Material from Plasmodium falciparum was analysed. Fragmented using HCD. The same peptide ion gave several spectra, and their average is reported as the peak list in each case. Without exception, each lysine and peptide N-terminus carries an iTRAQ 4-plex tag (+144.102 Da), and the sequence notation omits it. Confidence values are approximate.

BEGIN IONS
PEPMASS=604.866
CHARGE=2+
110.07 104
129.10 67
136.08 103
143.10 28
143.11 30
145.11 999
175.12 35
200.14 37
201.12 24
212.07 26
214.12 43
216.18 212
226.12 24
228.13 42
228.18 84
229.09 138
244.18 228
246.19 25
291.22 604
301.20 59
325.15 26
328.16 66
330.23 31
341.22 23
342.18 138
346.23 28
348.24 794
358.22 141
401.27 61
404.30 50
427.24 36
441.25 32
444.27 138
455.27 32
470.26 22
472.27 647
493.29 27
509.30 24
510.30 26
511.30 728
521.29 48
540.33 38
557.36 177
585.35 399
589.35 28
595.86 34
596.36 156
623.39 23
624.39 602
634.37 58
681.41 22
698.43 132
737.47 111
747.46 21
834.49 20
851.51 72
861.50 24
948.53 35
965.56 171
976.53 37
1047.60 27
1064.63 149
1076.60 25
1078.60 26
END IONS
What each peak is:
291.22 → y1
348.24 → y2
511.30 → y3
624.39 → y4
737.47 → y5
851.51 → y6
965.56 → y7
244.18 → b1
358.22 → b2
472.27 → b3
585.35 → b4
698.43 → b5
861.50 → b6
493.29 → y3-H2O
834.49 → y6-NH3
948.53 → y7-NH3
681.41 → b5-NH3
216.18 → a1
330.23 → a2
444.27 → a3
557.36 → a4
595.86 → prec-H2O++
596.36 → prec-NH3++
200.14 → NI-CO internal
228.13 → NI internal
229.09 → NN internal
341.22 → NIL internal
342.18 → NNI internal
455.27 → NNIL internal
136.08 → imm Y
145.11 → whole tag
Best match: VNNILYGK (prob. 0.99)
PTMs: only the fixed ones | Chemical formula: C50[13C]6H93N13[15N]2O14 | Theoretical neutral mass: 1207.7168 Da | Intensity explained: 83% | Bond coverage: 7 of 7 | From protein: Inositol-3-phosphate synthase 1 (INO1, Q8I3Y8) | Residues: 214-221 | Species: Plasmodium falciparum | Residues whose order the peaks leave open: none